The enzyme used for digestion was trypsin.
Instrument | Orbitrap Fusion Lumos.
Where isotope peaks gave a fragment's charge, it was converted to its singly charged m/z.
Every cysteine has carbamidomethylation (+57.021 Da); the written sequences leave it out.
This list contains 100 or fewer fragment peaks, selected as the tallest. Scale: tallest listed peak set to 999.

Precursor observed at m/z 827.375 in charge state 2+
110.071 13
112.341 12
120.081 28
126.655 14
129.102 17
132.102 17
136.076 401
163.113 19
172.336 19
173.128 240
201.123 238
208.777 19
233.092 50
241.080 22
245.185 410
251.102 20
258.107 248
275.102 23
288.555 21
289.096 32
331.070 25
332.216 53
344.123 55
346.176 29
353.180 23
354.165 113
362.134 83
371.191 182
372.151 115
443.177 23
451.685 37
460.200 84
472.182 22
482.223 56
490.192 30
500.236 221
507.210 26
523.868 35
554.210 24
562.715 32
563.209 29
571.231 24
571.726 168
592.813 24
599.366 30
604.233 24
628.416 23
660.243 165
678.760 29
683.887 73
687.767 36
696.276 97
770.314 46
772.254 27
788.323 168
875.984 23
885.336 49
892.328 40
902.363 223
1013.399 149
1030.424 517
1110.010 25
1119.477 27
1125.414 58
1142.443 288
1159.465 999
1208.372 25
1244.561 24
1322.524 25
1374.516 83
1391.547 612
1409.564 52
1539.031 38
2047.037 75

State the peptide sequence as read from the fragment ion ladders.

The precursor has m/z 827.375 and charge 2+, which gives a neutral mass of 1652.735 Da.

y ions, from the C-terminus, starting at water plus a proton (19.018):
y1 132.102: +113.084 = L/I
y2 245.185: +113.083 = L/I
y3 332.216: +87.031 = S
Last y ion to whole peptide (MH+): 1321.53 = a gap that this step does not resolve

b ladder as read from the N-terminus, with a proton (1.007) as the base:
b2 258.107: +257.100 = tentatively A + W, or C(+57.02) + P, or E + Q, order unknown
b3 371.191: +113.084 = L/I
b4 500.236: +129.045 = E
b6 788.323: +288.087 = tentatively C(+57.02) + Q, order unknown
b7 902.363: +114.040 = N
b8 1030.424: +128.061 = Q
b9 1159.465: +129.041 = E
b10 1322.524: +163.059 = Y
b11 1409.564: +87.040 = S
Subtract the last b ion from the whole peptide (MH+, less water): 226.17 = possibly L/I + L/I

Result: <257.100>LE<288.087>NQEYSLL, incomplete where a mass is shown. L stands for leucine or isoleucine, which have the same mass.

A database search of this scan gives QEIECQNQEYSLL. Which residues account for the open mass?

QE accounts for the 257.100 gap (calc. 257.101).
C[Carbamidomethyl]Q accounts for the 288.087 gap (calc. 288.089).
Its calculated mass is 1652.735 Da, and the precursor gives 1652.735.

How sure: 99%
What each peak is: y1 132.10, y2 245.19, y3 332.22, b2 258.11, b3 371.19, b4 500.24, b6 788.32, b7 902.36, b8 1030.42, b9 1159.47, b10 1322.52, b11 1409.56, b2-NH3 241.08, b3-H2O 353.18, b3-NH3 354.17, b4-H2O 482.22, b6-H2O 770.31, b7-NH3 885.34, b8-NH3 1013.40, b9-NH3 1142.44, b11-H2O 1391.55, SL-CO internal 173.13, SL internal 201.12, YS-H2O internal 233.09, YS internal 251.10, CQ internal 289.10, NQE internal 372.15, imm. Y 136.08